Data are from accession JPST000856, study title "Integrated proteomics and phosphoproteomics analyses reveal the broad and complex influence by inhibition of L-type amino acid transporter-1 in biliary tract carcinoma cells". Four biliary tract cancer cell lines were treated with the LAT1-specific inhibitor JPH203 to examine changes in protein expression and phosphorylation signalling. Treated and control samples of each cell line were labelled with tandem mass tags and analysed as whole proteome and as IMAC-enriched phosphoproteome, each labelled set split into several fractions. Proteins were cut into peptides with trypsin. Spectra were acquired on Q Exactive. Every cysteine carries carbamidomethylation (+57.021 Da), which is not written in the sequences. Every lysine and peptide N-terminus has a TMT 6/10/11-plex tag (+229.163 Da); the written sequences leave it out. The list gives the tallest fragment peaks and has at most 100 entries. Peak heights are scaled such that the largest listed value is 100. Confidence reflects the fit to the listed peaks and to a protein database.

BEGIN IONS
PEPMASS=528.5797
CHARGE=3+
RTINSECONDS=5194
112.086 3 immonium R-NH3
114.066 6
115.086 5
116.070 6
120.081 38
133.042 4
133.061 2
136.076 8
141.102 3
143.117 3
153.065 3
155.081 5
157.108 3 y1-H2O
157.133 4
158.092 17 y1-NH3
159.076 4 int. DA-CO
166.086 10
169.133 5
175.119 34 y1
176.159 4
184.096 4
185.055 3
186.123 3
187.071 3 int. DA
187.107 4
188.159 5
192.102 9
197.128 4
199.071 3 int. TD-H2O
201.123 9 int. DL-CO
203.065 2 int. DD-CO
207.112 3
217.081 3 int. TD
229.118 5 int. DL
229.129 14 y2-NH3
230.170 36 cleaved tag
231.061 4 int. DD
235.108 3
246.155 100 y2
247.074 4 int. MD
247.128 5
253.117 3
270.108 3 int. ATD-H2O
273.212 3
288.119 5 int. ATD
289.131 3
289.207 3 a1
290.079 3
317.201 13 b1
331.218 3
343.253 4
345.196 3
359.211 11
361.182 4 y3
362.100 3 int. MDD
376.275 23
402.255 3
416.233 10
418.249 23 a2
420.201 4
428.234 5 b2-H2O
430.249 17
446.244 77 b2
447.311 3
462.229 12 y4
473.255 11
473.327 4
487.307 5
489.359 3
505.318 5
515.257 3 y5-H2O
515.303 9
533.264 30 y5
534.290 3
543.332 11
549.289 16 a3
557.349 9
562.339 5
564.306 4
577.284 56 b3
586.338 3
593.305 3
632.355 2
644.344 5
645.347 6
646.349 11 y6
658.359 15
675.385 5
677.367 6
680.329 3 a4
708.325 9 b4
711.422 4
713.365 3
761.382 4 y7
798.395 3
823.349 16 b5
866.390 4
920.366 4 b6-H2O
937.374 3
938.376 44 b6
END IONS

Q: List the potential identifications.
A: SEMMDDLATDAR (0.99)

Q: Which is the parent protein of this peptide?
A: FAD-linked sulfhydryl oxidase ALR (GFER, P55789), residues 24 to 35.

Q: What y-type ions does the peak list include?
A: y1, y2, y3, y4, y5, y6 and y7.

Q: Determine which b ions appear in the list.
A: b1, b2, b3, b4, b5 and b6.

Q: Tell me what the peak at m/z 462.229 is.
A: m/z 462.229 is labelled y4, which refers to the last 4 residues (TDAR), charge 1+.